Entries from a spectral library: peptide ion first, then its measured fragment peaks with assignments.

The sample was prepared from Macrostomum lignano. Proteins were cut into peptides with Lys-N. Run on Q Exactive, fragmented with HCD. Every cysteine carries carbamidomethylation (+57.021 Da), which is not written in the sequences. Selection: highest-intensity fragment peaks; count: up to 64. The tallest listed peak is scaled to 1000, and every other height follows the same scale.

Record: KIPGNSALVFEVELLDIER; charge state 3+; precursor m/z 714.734
120.081 / 1000 <imm. F>
129.103 / 788
645.358 / 639 <y5>
532.274 / 630 <y4>
887.484 / 605 <y7>
758.442 / 542 <y6>
417.246 / 478 <y3>
986.554 / 358 <y8>
880.527 / 357 <b9>
175.119 / 354 <y1>
277.119 / 333 <internal FE>
639.347 / 241
540.279 / 236 <internal PGNSAL>
781.458 / 235 <b8>
229.119 / 224 <internal EV>
1156.638 / 191 <b11>
1115.594 / 180 <y9>
102.056 / 174 <imm. E>
201.124 / 172 <internal EV-CO>
269.125 / 164 <internal PGN>
304.162 / 145 <y2>
1262.663 / 145 <y10>
210.026 / 143
249.124 / 138 <internal FE-CO>
668.374 / 132 <b7>
209.049 / 118
178.054 / 115
915.457 / 107
1027.596 / 102 <b10>
427.194 / 100 <internal PGNSA>
242.187 / 97 <b2>
376.187 / 95 <internal VFE>
523.251 / 86
869.475 / 86 <y7-H2O>
578.823 / 85 <b11²⁺>
356.157 / 79 <internal PGNS>
786.415 / 76
243.134 / 75 <internal EL>
369.226 / 75
342.203 / 74 <internal VEL>
440.767 / 70 <b9²⁺>
247.144 / 65 <b5-NH3²⁺>
197.129 / 64
753.465 / 63 <a8>
136.076 / 62
409.184 / 62
287.135 / 60 <y2-NH3>
215.139 / 59 <internal EL-CO>
852.533 / 57 <a9>
219.150 / 57
183.113 / 56
470.205 / 55
391.233 / 55 <b8²⁺>
622.319 / 54
522.268 / 54
184.074 / 53
197.165 / 52
199.181 / 47
514.301 / 47 <b10²⁺>
116.071 / 47
159.092 / 47
110.072 / 46
211.108 / 45 <internal EV-H2O>
471.245 / 44 <internal EVEL>
Confidence: confident

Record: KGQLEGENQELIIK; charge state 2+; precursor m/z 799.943
129.103 / 1000 <y1-H2O>
260.197 / 817 <y2>
147.113 / 722 <y1>
1226.604 / 515 <b11>
1113.518 / 491 <b10>
557.264 / 463 <b10²⁺>
130.087 / 333 <y1-NH3>
1339.688 / 314 <b12>
373.282 / 259 <y3>
1043.575 / 249 <y9>
492.742 / 230 <b9²⁺>
178.054 / 214
556.310 / 212 <b5>
427.267 / 185 <b4>
486.366 / 184 <y4>
548.751 / 181 <b10-NH3²⁺>
1172.618 / 179 <y10>
102.056 / 176 <imm. E>
297.156 / 169 <b3-NH3>
314.183 / 167 <b3>
984.476 / 154 <b9>
742.374 / 147 <b7>
186.088 / 135 <internal GQ>
242.187 / 123 <y2-H2O>
399.272 / 121 <a4>
101.072 / 120 <imm. Q>
1285.703 / 118 <y11>
243.134 / 112 <internal LE>
437.225 / 112
856.419 / 108 <b8>
1470.783 / 108 <y13>
110.072 / 107
791.436 / 107 <prec-NH3²⁺>
199.181 / 103 <internal LI-CO>
136.076 / 95
613.806 / 95 <b11²⁺>
252.134 / 93
186.124 / 90 <b2>
1209.582 / 88 <b11-NH3>
212.140 / 87
227.176 / 84 <internal LI>
169.097 / 84 <b2-NH3>
1452.771 / 83 <b13>
195.113 / 83
120.081 / 81
410.240 / 79 <b4-NH3>
299.172 / 77 <internal GQL>
258.110 / 76 <internal QE>
857.512 / 72 <y7>
243.110 / 72 <internal NQ>
101.108 / 71 <a1>
179.049 / 71
372.152 / 69 <internal ENQ>
296.173 / 69 <b3-H2O>
428.712 / 68 <b8²⁺>
485.236 / 68 <internal NQEL>
212.103 / 66
290.081 / 66
543.267 / 66
1096.493 / 66 <b10-NH3>
484.231 / 64 <b9-NH3²⁺>
210.026 / 63
671.300 / 62
197.129 / 62
Confidence: confident

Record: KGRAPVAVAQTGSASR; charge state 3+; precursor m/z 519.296
129.103 / 1000
110.072 / 482
578.290 / 457 <y6>
477.242 / 379 <y5>
680.422 / 348 <b7>
390.249 / 296 <b8²⁺>
706.350 / 288 <y7>
777.387 / 281 <y8>
299.062 / 265
340.714 / 243 <b7²⁺>
175.119 / 237 <y1>
376.253 / 218
326.716 / 211
101.072 / 166 <imm. Q>
779.490 / 153 <b8>
116.071 / 145
141.103 / 141
513.287 / 129 <prec-H2O³⁺>
425.767 / 126 <b9²⁺>
120.081 / 125
211.404 / 123
143.118 / 121 <internal VA-CO>
689.322 / 119 <y7-NH3>
793.385 / 115
325.199 / 114 <b3-NH3>
850.528 / 112 <b9>
133.061 / 110
136.076 / 109
102.056 / 102
200.103 / 100 <internal AQ>
167.056 / 99
171.113 / 99 <internal VA>
112.087 / 97 <imm. R-NH3>
535.312 / 90
291.199 / 90
344.672 / 88 <y7-H2O²⁺>
373.726 / 84
226.119 / 82
609.387 / 82 <b6>
115.087 / 81
688.340 / 79 <y7-H2O>
159.077 / 78 <internal TG>
156.077 / 76
420.219 / 75 <y4>
130.050 / 73
652.427 / 71 <a7>
305.195 / 69 <b6²⁺>
185.092 / 69
155.082 / 69
809.427 / 68
415.038 / 66
751.490 / 65 <a8>
333.189 / 63 <y3>
148.061 / 62
715.846 / 62
344.977 / 61
746.447 / 60
169.098 / 58 <b2-NH3>
187.108 / 58
760.360 / 58 <y8-NH3>
751.466 / 57
262.676 / 55
291.180 / 54
367.738 / 54
Confidence: confident

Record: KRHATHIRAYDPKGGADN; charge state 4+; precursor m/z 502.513
675.364 / 1000 <b11²⁺>
133.061 / 308 <y1>
450.578 / 233 <b11³⁺>
129.103 / 229
666.852 / 213 <b11-NH3²⁺>
732.404 / 186
526.263 / 129 <internal PKGGAD>
226.155 / 115 <internal PK>
110.072 / 92 <imm. H>
625.664 / 90 <b17³⁺>
444.904 / 89
723.891 / 87 <b12²⁺>
666.357 / 73 <b11-H2O²⁺>
498.259 / 56 <prec-NH3⁴⁺>
231.062 / 55 <y2-NH3>
619.321 / 55
469.499 / 54
658.317 / 54 <y7>
444.576 / 48
493.753 / 48
641.287 / 48 <y7-NH3>
141.066 / 47
756.378 / 44
411.236 / 43 <internal PKGGA>
301.114 / 43 <y3-H2O>
248.088 / 43 <y2>
587.320 / 43 <b16³⁺>
383.241 / 42
366.208 / 40 <b6²⁺>
787.937 / 39 <b13²⁺>
577.991 / 38
186.088 / 38 <internal GGA>
268.177 / 36 <b2-NH3>
469.748 / 36
378.693 / 36
639.372 / 36
563.643 / 35 <b15³⁺>
498.506 / 34 <prec-NH3⁴⁺ isotope>
433.745 / 34
352.210 / 32
494.003 / 31
101.072 / 31 <internal GA-CO>
617.850 / 30 <b10²⁺>
285.204 / 30 <b2>
465.244 / 29
619.992 / 29
623.278 / 29
500.796 / 28 <b8²⁺>
233.156 / 28
115.051 / 27 <y1-H2O>
429.210 / 27
1065.524 / 27
115.087 / 27
213.051 / 26
657.845 / 26
525.629 / 26 <b13³⁺>
139.087 / 25
653.349 / 24
129.066 / 24 <internal GA>
438.902 / 24
465.495 / 24
247.154 / 23 <b4²⁺>
489.748 / 23
116.035 / 23 <y1-NH3>
Confidence: confident